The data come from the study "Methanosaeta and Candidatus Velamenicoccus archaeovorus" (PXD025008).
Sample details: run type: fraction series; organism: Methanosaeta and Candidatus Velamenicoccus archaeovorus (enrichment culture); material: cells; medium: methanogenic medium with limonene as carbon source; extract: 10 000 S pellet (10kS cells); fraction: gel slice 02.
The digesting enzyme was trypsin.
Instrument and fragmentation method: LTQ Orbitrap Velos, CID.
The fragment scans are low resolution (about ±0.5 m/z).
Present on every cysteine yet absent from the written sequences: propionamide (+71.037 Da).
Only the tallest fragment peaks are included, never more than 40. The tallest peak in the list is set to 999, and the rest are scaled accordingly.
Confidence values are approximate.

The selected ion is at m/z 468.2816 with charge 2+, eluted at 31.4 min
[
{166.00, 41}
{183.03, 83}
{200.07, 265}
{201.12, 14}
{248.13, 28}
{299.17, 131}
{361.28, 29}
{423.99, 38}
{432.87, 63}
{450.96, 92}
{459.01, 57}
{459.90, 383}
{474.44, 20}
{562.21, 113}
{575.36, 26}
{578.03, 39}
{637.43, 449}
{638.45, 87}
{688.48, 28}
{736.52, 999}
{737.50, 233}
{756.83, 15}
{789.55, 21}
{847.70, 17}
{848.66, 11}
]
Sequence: AQVYILTK
Probability correct: 99%
Molecular formula: C44H74N10O12; Precursor error: -0.1 ppm; Bond coverage: 6 of 7; Measured neutral mass: 934.549 Da; Residues whose order the peaks leave open: Y4-I5
Assigned peaks:
736.52 → y6
637.43 → y5
200.07 → b2
737.50 → y6 isotope
299.17 → b3
638.45 → y5 isotope
183.03 → b2-NH3
432.87 → y7 2+
423.99 → y7-H2O 2+
361.28 → y3
248.13 → y2
688.48 → b6
575.36 → b5
789.55 → b7